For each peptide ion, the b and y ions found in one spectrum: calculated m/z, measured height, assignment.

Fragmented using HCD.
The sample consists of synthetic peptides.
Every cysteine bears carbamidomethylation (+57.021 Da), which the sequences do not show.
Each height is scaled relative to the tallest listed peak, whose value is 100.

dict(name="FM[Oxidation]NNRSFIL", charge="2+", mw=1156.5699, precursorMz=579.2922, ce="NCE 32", masses=[913.398,863.473,766.330,383.669,245.186,132.102,1026.483,457.203,295.111,340.153,749.430,679.298,1010.509,635.388,523.197], heights=[100,67,35,24,21,21,16,14,12,10,8,8,7,3,2], ion=["b7+","y7+","b6+","b6++","y2+","y1+","b8+","b7++","b2+","b5++","y6+","b5+","y8+","y5+","b4+"])

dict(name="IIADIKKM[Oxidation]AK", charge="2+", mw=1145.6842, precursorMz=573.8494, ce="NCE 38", masses=[920.523,227.175,621.375,493.280,460.765,365.185,849.486,734.459,147.113,517.307,413.239,367.733,425.247,1033.607,218.150,298.213], heights=[100,89,62,60,58,52,37,33,31,30,28,25,15,13,12,7], ion=["y8+","b2+","y5+","y4+","y8++","y3+","y7+","y6+","y1+","y9++","b4+","y6++","y7++","y9+","y2+","b3+"])

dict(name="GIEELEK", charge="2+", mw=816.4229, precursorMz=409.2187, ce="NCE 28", masses=[647.325,171.113,518.282,276.155,389.239,147.113,380.708,300.155,429.198,324.166], heights=[100,22,13,12,12,9,2,1,1,1], ion=["y5+","b2+","y4+","y2+","y3+","y1+","y6++","b3+","b4+","y5++"])

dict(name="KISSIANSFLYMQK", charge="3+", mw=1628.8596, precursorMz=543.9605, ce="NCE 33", masses=[569.275,682.359,136.075,147.113,406.212,529.334,600.372,829.428,275.171,714.414,801.446,916.460,948.515,401.227,751.390,341.683,329.218,242.186,416.250,1030.503], heights=[100,98,64,62,56,46,40,37,36,32,29,20,16,16,12,11,10,10,9,8], ion=["y4+","y5+","imm(Y)","y1+","y3+","b5+","b6+","y6+","y2+","b7+","b8+","y7+","b9+","b8++","y13++","y5++","b3+","b2+","b4+","y8+"])

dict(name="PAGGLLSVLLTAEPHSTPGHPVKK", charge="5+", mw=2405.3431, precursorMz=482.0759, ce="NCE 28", masses=[743.394,592.830,692.870,495.932,396.224,533.626,596.340,509.308,695.409,395.556,471.329,799.936,657.352,462.249,283.140,762.462,950.542,544.304,808.493,381.735,147.113,856.478,571.321,236.168,1184.653,169.097,275.208], heights=[100,71,57,45,45,43,34,25,25,22,21,19,14,13,11,10,10,10,9,7,7,7,6,5,3,3,3], ion=["y14++","y11++","y13++","y14+++","b5+","y15+++","b7+","b6+","b8+","y11+++","y4+","y15++","y12++","y13+++","b4+","y7+","y9+","y10++","b9+","y7++","y1+","y16++","y16+++","y4++","y11+","b2+","y2+"])

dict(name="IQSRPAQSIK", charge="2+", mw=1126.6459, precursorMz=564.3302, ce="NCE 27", masses=[981.548,147.113,868.464,434.735,886.510,781.432,507.788,242.150,347.229,485.283,643.377,260.197,491.277,653.373,1014.569,475.287,443.759,391.219], heights=[100,75,65,54,35,35,30,27,21,20,20,19,18,8,6,5,5,4], ion=["b9+","y1+","b8+","b8++","y8+","b7+","y9++","b2+","y3+","b4+","y6+","y2+","b9++","b6+","y9+","y4+","y8++","b7++"])

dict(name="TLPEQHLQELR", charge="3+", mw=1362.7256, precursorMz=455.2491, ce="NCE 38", masses=[658.388,175.119,795.447,545.304,288.203,398.227,215.139,417.246,575.304,462.257,526.778], heights=[100,88,72,71,68,54,40,27,17,10,8], ion=["y5+","y1+","y6+","y4+","y2+","y6++","b2+","y3+","y9++","y7++","y8++"])

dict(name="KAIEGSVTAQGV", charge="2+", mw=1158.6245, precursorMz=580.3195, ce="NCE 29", masses=[175.108,857.473,786.436,985.531,685.388,303.166,118.086,521.780,313.223,393.721,442.266,586.320,1042.553,429.240,374.203,475.251,493.269,499.287,200.139,847.416,574.320,718.373,343.198,293.663], heights=[100,52,51,43,41,35,28,25,17,17,15,12,12,10,8,8,6,6,4,2,2,1,1,1], ion=["y2+","b9+","b8+","b10+","b7+","y3+","y1+","b11++","b3+","b8++","b4+","b6+","b11+","b9++","y4+","y5+","b10++","b5+","b2+","y9+","y6+","y8+","b7++","b6++"])